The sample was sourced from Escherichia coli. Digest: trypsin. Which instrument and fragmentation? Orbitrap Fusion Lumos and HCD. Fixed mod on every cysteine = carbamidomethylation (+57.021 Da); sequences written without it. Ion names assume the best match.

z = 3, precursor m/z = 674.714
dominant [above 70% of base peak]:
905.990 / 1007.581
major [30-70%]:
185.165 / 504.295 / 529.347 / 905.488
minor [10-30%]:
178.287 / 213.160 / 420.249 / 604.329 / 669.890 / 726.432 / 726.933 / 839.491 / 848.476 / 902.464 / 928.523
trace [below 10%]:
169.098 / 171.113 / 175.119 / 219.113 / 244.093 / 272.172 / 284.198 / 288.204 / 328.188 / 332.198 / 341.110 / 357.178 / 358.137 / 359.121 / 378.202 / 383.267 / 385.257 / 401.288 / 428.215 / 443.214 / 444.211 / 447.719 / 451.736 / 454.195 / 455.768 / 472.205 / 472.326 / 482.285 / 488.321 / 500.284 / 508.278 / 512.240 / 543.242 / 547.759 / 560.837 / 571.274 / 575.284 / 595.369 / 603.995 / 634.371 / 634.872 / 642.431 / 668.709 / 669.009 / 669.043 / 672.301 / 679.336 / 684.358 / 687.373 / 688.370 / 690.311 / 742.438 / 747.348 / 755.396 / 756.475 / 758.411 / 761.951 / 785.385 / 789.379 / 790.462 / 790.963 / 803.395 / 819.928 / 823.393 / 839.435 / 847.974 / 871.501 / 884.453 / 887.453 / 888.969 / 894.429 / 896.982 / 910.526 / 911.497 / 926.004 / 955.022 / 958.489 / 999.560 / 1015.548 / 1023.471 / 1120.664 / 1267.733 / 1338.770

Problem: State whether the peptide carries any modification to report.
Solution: Yes (deamidation on N4).

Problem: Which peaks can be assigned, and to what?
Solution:
y1 +R: 175.119
y4 +HAV: 482.285
y5 +L: 595.369
y6 +F: 742.438
y7 +P: 839.491
y7^2: 420.249
y8 +A: 910.526
y8^2: 455.768
y9 +P: 1007.581
y9^2: 504.295
y10 +I: 1120.664
y10^2: 560.837
y11 +F: 1267.733
y11^2: 634.371
y12 +A: 1338.770
y12^2: 669.890
y13^2 +I: 726.432
y14^2 +A: 761.951
y15^2 +G: 790.462
y16^2 +N[Deamidated]: 847.974
y17^2 +D: 905.488
y17^3: 603.995
y18^2 +V: 955.022
b2 +LV: 213.160
b3 +D: 328.188
b4 +N[Deamidated]: 443.214
b6 +GA: 571.274
b7 +I: 684.358
b8 +A: 755.396
b9 +F: 902.464
b10 +I: 1015.548
y17-NH3^2: 896.982
b9-H2O: 884.453
a2: 185.165
p-H2O^3: 668.709
p-NH3^3: 669.043
PA internal: 169.098
AV internal: 171.113
AF internal: 219.113
N[Deamidated]GA internal: 244.093
IAF internal: 332.198
N[Deamidated]GAI internal: 357.178
DN[Deamidated]GA internal: 359.121
y17^3 M+1: 604.329
y13^2 M+1: 726.933
y15^2 M+1: 790.963
y16^2 M+1: 848.476
y17^2 M+1: 905.990

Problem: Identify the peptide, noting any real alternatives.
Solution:
1) LVDN[Deamidated]GAIAFIPAPFLHAVR - confident, 99%